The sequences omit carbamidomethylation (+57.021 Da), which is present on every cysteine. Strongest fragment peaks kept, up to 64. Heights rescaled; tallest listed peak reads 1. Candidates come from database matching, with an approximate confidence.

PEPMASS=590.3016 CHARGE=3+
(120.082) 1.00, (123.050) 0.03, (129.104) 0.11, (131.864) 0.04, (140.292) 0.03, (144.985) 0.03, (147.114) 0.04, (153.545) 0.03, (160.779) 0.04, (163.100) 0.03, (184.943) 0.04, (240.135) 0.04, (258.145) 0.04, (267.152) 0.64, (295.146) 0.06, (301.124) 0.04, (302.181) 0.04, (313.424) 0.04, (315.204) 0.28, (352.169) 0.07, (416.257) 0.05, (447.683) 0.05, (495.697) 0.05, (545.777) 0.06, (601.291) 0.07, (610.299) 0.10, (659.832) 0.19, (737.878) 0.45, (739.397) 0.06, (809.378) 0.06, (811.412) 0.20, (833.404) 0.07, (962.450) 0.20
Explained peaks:
  147.114 y1 +K
  315.204 y3 +PA
  416.257 y4 +T
  833.404 y8
  962.450 y9 +E
  545.777 y10++ +K
  610.299 y11++ +E
  659.832 y12++ +V
  737.878 y14++ +GV
  811.412 y15++ +F
  295.146 b2 +FF
  352.169 b3 +G
  129.104 y1-H2O
  601.291 y11-H2O++
  267.152 a2
  240.135 int(EK-H2O)
  258.145 int(EK)
  120.082 Imm-F
What it could be: {"FFGVVEKEDSQSTPAK": "secure, 99%"}
Modified residues: none
Chemical formula: C79H121N19O27
Calculated mass: 1767.8679 Da
Share of listed intensity explained: 85%
Bonds covered: 11 of 15
Source protein: Apoptosis facilitator Bcl-2-like protein 14 (BCL2L14, Q9BZR8)
Protein positions: 96-111
Species: Homo sapiens
Measured neutral mass: 1767.883 Da

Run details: The sample originates from Homo sapiens. Which fragmentation method? HCD.